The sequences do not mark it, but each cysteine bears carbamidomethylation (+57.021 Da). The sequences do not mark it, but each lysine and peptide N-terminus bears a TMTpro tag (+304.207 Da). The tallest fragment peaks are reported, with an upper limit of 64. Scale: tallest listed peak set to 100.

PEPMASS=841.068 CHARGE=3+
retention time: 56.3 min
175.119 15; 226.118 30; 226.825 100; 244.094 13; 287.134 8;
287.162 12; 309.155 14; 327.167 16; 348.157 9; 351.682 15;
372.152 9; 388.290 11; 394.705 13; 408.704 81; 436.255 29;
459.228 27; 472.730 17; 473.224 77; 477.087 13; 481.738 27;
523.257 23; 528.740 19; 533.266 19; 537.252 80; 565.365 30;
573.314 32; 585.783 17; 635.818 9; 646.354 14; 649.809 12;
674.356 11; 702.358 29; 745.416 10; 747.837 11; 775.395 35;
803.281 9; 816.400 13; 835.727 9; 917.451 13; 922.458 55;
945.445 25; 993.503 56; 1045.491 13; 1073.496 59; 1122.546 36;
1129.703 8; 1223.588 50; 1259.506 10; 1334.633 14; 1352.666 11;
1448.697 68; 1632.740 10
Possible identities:
1. MHENQ[Deamidated]QPQTEAFELSAAER (95%)
Mods: deamidation on Q5
Formula: C100[13C]7H166N28[15N]2O38S
Explained intensity: 73%
Neutral mass: 2520.182 Da
Order not fixed by the main ion series: S15-E18
Peak annotations:
m/z 175.12: y1 +R
m/z 533.27: y5
m/z 646.35: y6 +L
m/z 775.40: y7 +E
m/z 922.46: y8 +F
m/z 993.50: y9 +A
m/z 1122.55: y10 +E
m/z 1223.59: y11 +T
m/z 1448.70: y13 +PQ
m/z 436.26: b1 +M
m/z 573.31: b2 +H
m/z 287.16: b2^2
m/z 702.36: b3 +E
m/z 351.68: b3^2
m/z 816.40: b4 +N
m/z 408.70: b4^2
m/z 945.45: b5 +Q[Deamidated]
m/z 473.22: b5^2
m/z 1073.50: b6 +Q
m/z 537.25: b6^2
m/z 585.78: b7^2 +P
m/z 649.81: b8^2 +Q
m/z 287.13: y2-NH3
m/z 1334.63: y12-NH3
m/z 528.74: b6-NH3^2
m/z 674.36: a3
m/z 917.45: a5
m/z 226.12: int QP
m/z 244.09: int EN
m/z 309.16: int PQT-H2O
m/z 327.17: int PQT
m/z 348.16: int EAF
m/z 372.15: int NQ[Deamidated]Q

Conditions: Enzyme: trypsin. The instrument used was Orbitrap Fusion Lumos.